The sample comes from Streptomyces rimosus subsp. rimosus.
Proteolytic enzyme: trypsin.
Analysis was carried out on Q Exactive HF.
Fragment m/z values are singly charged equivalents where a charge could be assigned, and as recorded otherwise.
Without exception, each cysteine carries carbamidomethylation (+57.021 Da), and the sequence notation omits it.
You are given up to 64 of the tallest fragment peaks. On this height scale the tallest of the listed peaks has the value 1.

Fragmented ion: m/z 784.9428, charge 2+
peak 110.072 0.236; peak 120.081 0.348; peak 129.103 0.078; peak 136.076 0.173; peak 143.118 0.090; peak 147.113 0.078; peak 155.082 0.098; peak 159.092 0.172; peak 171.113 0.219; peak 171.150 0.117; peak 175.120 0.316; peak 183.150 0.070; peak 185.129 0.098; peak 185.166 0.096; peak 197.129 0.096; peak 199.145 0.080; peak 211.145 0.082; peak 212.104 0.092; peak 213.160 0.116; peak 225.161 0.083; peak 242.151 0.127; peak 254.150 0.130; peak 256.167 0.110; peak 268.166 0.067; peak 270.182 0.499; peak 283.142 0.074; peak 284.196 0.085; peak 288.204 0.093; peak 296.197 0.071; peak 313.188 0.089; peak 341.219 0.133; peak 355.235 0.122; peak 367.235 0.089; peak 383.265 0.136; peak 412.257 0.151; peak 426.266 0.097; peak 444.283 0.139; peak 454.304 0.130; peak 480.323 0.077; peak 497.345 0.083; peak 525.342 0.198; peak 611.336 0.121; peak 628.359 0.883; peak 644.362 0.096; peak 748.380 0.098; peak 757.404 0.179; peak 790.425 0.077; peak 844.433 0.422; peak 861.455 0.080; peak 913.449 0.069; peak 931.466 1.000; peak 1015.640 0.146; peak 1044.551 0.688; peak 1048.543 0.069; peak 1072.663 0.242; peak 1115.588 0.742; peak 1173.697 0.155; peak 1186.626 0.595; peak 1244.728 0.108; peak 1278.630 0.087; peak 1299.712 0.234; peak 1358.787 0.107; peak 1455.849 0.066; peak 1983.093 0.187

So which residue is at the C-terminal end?
R (arginine).

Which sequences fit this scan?
GLVLAALSSEPGWLR
Match probability: 99%

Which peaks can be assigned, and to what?
175.120,y1
288.204,y2
628.359,y5
757.404,y6
844.433,y7
931.466,y8
1044.551,y9
1115.588,y10
1186.626,y11
1299.712,y12
171.113,b2
270.182,b3
383.265,b4
454.304,b5
525.342,b6
611.336,y5-NH3
913.449,y8-H2O
143.118,a2
497.345,a6
155.082,internal-PG
185.129,internal-LA
185.166,internal-LV-CO
213.160,internal-LV
256.167,internal-LAA
284.196,internal-VLA
355.235,internal-VLAA
159.092,imm. W

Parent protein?
3-phosphoshikimate 1-carboxyvinyltransferase (aroA1, A0ABY3Z0P3), residues 36 to 50.

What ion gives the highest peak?
The peak at m/z 931.466 belongs to y8, i.e. the last 8 residues (SSEPGWLR), charge 1+.

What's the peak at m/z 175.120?
At m/z 175.120 the ion is y1, which denotes the last residue (R), charge 1+.